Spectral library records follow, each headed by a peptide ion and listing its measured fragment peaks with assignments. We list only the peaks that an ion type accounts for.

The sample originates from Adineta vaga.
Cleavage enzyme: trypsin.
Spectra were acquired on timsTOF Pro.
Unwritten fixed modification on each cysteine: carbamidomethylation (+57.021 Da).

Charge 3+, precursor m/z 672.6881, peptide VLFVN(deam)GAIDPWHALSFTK
-----
picco 357.179 int. 15 "internal N(deam)GAI"
picco 360.229 int. 43 "b3"
picco 482.263 int. 11 "y4"
picco 543.792 int. 20 "y9^2"
picco 552.953 int. 9 "y15^3"
picco 595.352 int. 10 "y5"
picco 601.305 int. 7 "y10^2"
picco 657.847 int. 22 "y11^2"
picco 666.383 int. 21 "y6"
picco 693.367 int. 9 "y12^2"
picco 721.877 int. 15 "y13^2"
picco 770.383 int. 8 "y14-18^2"
picco 779.390 int. 100 "y14^2"
picco 803.443 int. 17 "y7"
picco 819.924 int. 16 "y15-18^2"
picco 828.924 int. 44 "y15^2"
picco 893.449 int. 5 "y16-18^2"
picco 902.457 int. 21 "y16^2"
picco 1086.566 int. 32 "y9"
picco 1201.594 int. 19 "y10"
-----
Confidence: 0.99